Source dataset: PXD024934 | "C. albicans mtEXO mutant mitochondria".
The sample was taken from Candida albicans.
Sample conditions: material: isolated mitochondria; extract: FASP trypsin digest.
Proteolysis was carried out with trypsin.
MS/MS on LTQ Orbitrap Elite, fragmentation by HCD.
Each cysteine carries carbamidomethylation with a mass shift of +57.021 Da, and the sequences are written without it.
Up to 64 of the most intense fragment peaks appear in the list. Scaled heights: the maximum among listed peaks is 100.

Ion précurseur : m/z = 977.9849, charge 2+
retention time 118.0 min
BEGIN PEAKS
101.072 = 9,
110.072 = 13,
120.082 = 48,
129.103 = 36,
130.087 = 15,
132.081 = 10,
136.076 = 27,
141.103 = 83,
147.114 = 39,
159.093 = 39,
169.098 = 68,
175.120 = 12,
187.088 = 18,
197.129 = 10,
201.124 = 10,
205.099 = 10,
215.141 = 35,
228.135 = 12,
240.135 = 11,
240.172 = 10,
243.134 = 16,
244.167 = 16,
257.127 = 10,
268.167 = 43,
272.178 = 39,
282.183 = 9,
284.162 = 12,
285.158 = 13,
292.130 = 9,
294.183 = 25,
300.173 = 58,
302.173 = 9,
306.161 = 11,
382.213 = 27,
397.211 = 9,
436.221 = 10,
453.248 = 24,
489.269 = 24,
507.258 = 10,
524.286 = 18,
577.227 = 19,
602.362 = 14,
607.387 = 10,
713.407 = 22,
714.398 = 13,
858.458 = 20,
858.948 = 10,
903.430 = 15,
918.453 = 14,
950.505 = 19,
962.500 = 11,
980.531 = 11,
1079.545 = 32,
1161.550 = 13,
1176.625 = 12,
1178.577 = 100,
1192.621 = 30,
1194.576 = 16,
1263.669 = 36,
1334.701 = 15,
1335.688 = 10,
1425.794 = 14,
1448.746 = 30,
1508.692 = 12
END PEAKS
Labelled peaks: F immonium at 120.082 | y1-H2O at 129.103 | y1-NH3 at 130.087 | Y immonium at 136.076 | y1 at 147.114 | W immonium at 159.093 | a2 at 272.178 | int(SVP) at 284.162 | int(FGS) at 292.130 | b2 at 300.173 | y4 at 489.269 | int(PYSND) at 577.227 | y8 at 918.453 | y10-NH3 at 1161.550 | y10 at 1178.577
Call: LWFGSSVPYSNDINVEK (high, 90%)
Monoisotopic mass: 1953.9472 Da
Mass error: +4.1 ppm
Explained intensity: 35%
Bond coverage: 5 of 16
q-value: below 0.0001
Measured neutral mass: 1953.955 Da
Stretches of unproven order: L1-W2, F3-V7, P8-Y9, S10-I13, N14-E16